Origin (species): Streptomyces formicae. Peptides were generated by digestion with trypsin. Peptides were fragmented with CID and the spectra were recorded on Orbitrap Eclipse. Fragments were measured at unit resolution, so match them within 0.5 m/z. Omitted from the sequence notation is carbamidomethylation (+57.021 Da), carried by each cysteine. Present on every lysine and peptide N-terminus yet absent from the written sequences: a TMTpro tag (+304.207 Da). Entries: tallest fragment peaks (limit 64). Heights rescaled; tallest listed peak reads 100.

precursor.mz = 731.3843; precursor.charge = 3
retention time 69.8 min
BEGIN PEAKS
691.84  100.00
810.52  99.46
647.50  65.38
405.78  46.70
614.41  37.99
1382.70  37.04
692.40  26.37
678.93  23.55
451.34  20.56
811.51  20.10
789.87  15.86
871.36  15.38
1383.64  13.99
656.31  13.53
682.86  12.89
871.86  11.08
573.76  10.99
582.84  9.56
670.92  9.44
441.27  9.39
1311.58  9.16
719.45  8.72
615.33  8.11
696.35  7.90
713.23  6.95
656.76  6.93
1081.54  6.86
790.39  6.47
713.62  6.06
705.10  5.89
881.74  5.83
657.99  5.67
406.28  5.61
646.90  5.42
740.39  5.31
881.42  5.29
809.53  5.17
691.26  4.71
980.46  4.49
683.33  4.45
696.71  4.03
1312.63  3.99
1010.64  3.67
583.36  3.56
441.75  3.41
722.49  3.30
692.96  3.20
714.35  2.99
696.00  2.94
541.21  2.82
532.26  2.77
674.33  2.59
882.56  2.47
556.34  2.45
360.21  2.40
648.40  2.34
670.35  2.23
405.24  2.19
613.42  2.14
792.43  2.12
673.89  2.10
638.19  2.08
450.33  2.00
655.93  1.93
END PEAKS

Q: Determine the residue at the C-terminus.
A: Lysine, written K.

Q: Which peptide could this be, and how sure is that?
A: WDTSDATTEAPVYK
Assignment confidence: 99%
Close rivals: none found

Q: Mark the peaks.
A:
451.34,y1
614.41,y2
810.52,y4
405.78,y4(2+)
441.27,y5(2+)
1010.64,y6
556.34,y7(2+)
980.46,b6
1081.54,b7
541.21,b7(2+)
1311.58,b9
656.31,b9(2+)
1382.70,b10
691.84,b10(2+)
740.39,b11(2+)
789.87,b12(2+)
871.36,b13(2+)
532.26,b7-18(2+)
582.84,b8-18(2+)
647.50,b9-18(2+)
682.86,b10-18(2+)
615.33,y2 M+1
811.51,y4 M+1
1312.63,b9 M+1
1383.64,b10 M+1